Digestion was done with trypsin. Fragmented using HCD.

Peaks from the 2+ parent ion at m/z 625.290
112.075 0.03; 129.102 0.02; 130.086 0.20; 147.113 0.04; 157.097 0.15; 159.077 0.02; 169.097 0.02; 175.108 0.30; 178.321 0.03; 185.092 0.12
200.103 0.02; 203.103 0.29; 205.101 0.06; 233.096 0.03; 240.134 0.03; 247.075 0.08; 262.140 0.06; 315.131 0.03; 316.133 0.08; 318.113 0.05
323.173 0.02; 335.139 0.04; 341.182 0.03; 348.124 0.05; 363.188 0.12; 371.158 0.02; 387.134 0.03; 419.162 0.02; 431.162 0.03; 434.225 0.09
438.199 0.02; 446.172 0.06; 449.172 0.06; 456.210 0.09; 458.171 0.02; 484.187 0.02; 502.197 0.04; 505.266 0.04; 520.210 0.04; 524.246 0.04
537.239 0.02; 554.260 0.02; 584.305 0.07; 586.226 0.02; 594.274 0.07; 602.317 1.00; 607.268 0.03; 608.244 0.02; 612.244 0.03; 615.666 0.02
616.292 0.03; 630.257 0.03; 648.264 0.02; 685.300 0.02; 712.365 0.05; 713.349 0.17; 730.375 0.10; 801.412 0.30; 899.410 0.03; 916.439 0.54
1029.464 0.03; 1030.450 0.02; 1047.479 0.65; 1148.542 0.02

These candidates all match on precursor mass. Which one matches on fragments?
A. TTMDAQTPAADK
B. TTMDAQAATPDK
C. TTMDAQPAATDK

Answer: C, TTMDAQPAATDK.

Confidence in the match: very high, 99%
Fragment ions: 147.113 -> y1, 262.140 -> y2, 363.188 -> y3, 434.225 -> y4, 505.266 -> y5, 602.317 -> y6, 730.375 -> y7, 801.412 -> y8, 916.439 -> y9, 1047.479 -> y10, 524.246 -> y10^2+, 203.103 -> b2, 449.172 -> b4, 520.210 -> b5, 648.264 -> b6, 129.102 -> y1-H2O, 130.086 -> y1-NH3, 584.305 -> y6-H2O, 712.365 -> y7-H2O, 713.349 -> y7-NH3, 899.410 -> y9-NH3, 1029.464 -> y10-H2O, 1030.450 -> y10-NH3, 185.092 -> b2-H2O, 316.133 -> b3-H2O, 431.162 -> b4-H2O, 502.197 -> b5-H2O, 630.257 -> b6-H2O, 175.108 -> a2, 616.292 -> p-H2O^2+, 169.097 -> int. PA, 200.103 -> int. AQ, 205.101 -> int. TM-CO, 233.096 -> int. TM, 240.134 -> int. PAA, 247.075 -> int. MD, 315.131 -> int. DAQ, 318.113 -> int. MDA, 341.182 -> int. PAAT, 348.124 -> int. TMD, 419.162 -> int. TMDA, 446.172 -> int. MDAQ, 456.210 -> int. PAATD